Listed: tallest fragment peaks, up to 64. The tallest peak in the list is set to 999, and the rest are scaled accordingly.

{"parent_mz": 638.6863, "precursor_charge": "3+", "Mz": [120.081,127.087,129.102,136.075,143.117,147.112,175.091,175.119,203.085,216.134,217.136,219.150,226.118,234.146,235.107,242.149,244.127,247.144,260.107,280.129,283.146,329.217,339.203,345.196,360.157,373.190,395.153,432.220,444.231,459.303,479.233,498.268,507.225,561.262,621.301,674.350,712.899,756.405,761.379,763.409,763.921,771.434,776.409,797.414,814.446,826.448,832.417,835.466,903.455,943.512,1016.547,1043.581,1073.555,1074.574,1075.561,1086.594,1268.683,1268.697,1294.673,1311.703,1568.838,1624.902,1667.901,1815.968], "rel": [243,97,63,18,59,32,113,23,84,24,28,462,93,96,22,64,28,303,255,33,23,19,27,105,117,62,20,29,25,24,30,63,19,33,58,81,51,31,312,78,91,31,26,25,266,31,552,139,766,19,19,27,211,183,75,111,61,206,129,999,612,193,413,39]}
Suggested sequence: unknown

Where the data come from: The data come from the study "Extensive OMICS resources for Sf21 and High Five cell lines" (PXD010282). Species in the dataset: Spodoptera frugiperda and Trichoplusia ni. Sample conditions: strain: High Five; material: cells; extract: tryptic peptides, high pH reversed-phase prefractionated; method: MaxQuant Andromeda peak list, HCD FTMS. The protease here was trypsin. These are deconvoluted peaks, so an ion of higher charge, the precursor included, can appear at its 1+ m/z.